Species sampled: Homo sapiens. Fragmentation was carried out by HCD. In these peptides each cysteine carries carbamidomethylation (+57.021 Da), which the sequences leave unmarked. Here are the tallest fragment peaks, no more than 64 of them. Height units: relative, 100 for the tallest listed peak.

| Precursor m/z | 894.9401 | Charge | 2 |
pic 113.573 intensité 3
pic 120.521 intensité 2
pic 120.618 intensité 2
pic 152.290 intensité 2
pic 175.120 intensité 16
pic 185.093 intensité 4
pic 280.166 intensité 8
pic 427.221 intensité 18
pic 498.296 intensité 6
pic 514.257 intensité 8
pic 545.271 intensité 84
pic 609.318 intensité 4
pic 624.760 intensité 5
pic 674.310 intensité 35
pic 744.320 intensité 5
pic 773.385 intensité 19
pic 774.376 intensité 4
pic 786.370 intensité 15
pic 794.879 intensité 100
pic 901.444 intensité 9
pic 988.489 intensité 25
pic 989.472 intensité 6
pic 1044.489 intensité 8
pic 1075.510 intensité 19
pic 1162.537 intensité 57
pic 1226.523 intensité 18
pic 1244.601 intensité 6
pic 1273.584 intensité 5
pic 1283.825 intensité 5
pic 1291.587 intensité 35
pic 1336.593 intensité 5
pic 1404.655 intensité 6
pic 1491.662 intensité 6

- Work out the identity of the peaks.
  175.120 → y1
185.093 → internal-SP
280.166 → b3-H2O
427.221 → internal-PSLE
498.296 → b5
514.257 → internal-PSLES
545.271 → y5
609.318 → b6-H2O
674.310 → y6
773.385 → y7
786.370 → y15-NH3 2+
794.879 → y15 2+
901.444 → y8
988.489 → y9
1075.510 → y10
1162.537 → y11
1244.601 → b12
1273.584 → y12-H2O
1291.587 → y12
1404.655 → y13

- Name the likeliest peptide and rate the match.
  1. LSPSLESSSQVEPGTDR [99%]

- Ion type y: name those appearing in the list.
  y1, y5, y6, y7, y8, y9, y10, y11, y12, y13 and y15.